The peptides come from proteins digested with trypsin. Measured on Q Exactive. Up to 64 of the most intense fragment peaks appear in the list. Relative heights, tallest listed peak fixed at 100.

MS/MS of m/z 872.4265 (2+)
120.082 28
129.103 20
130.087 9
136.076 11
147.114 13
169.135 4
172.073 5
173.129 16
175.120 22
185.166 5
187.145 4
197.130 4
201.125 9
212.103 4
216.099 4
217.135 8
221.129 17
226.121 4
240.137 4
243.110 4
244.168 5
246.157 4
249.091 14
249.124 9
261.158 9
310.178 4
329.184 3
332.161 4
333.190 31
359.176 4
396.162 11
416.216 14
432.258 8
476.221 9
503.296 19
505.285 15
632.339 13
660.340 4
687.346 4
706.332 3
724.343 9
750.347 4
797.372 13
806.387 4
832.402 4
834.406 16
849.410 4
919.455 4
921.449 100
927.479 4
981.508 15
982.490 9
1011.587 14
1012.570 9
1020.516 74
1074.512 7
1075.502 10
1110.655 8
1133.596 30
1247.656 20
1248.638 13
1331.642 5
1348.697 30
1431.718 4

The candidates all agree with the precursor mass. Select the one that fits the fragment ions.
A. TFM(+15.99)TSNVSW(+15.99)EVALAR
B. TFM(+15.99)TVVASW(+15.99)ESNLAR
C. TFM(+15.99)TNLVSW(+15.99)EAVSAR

Answer: C (TFM(+15.99)TNLVSW(+15.99)EAVSAR). Count of matched b and y ions: 6 for A, 6 for B and 15 for C.

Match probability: 90%
Peak assignments:
imm F: 120.082
y1+: 175.120
int(TN): 216.099
a2+: 221.129
y2+: 246.157
int(M(+15.99)T): 249.091
b2+: 249.124
int(TNL): 329.184
b3-CH4SO+: 332.161
y3+: 333.190
b3+: 396.162
y4+: 432.258
int(M(+15.99)TNL): 476.221
y5+: 503.296
y6+: 632.339
b6-CH4SO+: 660.340
b6-H2O+: 706.332
b6+: 724.343
b7-NH3+: 806.387
y7+: 834.406
y8+: 921.449
y9+: 1020.516
y10+: 1133.596
y11+: 1247.656
y12+: 1348.697